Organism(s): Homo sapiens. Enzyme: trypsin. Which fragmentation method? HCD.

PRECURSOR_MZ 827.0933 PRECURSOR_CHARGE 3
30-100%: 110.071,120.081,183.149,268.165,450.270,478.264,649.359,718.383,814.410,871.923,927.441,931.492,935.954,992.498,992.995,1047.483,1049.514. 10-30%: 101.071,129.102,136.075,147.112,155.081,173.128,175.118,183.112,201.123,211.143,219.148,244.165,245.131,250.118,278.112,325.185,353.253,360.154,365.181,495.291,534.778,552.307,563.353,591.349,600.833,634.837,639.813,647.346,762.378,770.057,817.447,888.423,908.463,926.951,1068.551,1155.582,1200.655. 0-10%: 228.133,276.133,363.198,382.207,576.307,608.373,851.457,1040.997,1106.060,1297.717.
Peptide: LGPLNLQDPFDLSHNVAANVTSR as its M+1 isotope (0.90)
Modifications: none
Theoretical neutral mass: 2477.2663 Da
Matched intensity: 70%
Backbone bonds with an ion: 17 of 22
From protein: Speckle targeted PIP5K1A-regulated poly(A) polymerase (TUT1, Q9H6E5)
Position in protein: 536-558
Organism: Homo sapiens
Order taken from the database: L1-G2, P9-D11, N19-V20, T21-S22
Annotated peaks:
y1+	175.118
y3+	363.198
y5+	576.307
y6+	647.346
y7+	718.383
y8+	817.447
y9+	931.492
y10+	1068.551
y10++	534.778
y11+	1155.582
y12++	634.837
y15++	814.410
y16++	871.923
y17++	935.954
y18++	992.498
y19++	1049.514
y20++	1106.060
y21+++	770.057
b3+	268.165
b5+	495.291
b6+	608.373
b8+	851.457
y17-H2O++	926.951
y17-NH3++	927.441
y19-NH3++	1040.997
b5-NH3+	478.264
b6-NH3+	591.349
internal GP	155.081
internal LS-CO	173.128
internal LS-H2O	183.112
internal PL-CO	183.149
internal LS	201.123
internal PL	211.143
internal LN	228.133
internal PLN	325.185
internal DPF	360.154
internal GPLN	382.207
Q immonium	101.071
H immonium	110.071
F immonium	120.081
y18++ 13C	992.995